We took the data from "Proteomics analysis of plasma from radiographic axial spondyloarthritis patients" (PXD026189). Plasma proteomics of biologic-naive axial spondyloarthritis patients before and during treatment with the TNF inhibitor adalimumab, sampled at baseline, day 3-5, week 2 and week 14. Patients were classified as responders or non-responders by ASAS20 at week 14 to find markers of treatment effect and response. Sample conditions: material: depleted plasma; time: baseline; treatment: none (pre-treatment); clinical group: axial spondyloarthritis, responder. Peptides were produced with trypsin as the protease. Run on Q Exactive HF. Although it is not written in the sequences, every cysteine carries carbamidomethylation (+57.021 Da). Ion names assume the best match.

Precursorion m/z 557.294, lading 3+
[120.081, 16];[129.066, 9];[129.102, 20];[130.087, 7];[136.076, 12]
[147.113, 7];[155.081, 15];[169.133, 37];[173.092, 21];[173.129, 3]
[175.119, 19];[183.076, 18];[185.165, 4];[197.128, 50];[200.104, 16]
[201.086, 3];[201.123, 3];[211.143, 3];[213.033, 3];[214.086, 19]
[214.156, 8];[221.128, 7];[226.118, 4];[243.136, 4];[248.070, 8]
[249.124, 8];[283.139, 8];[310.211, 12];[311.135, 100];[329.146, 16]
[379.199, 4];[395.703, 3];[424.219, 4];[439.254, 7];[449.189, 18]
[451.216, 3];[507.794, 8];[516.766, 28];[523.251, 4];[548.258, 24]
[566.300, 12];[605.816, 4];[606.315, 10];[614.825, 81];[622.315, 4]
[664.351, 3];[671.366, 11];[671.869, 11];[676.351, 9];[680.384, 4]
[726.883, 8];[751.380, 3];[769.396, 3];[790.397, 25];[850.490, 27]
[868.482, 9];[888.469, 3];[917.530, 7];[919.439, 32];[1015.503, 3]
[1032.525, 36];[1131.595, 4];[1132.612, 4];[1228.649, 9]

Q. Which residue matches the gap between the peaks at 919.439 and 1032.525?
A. A difference of 113.086 is observed; it matches leucine or isoleucine (L/I), residue mass 113.084.

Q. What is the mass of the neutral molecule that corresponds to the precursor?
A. 1668.860 Da = 3 × (m/z − 1.00728).

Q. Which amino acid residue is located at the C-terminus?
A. Arginine (R).

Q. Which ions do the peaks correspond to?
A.
- 175.12: y1
- 449.19: y3
- 548.26: y4
- 676.35: y5
- 790.40: y6
- 395.70: y6++
- 919.44: y7
- 1032.53: y8
- 516.77: y8++
- 1131.60: y9
- 566.30: y9++
- 1228.65: y10
- 614.83: y10++
- 671.37: y11++
- 201.09: b2
- 329.15: b3
- 451.22: y7-H2O++
- 1015.50: y8-NH3
- 605.82: y10-H2O++
- 606.32: y10-NH3++
- 726.88: y12-NH3++
- 183.08: b2-H2O
- 311.14: b3-H2O
- 424.22: b4-H2O
- 173.09: a2
- 169.13: PV-CO internal
- 197.13: PV internal
- 200.10: AQ internal
- 211.14: LP internal
- 310.21: LPV internal
- 439.25: PVIE internal
- 671.87: y11++ M+1

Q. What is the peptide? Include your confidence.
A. EAQLPVIENKVCNR
Assignment confidence: 0.99
Lower-ranked matches: nothing close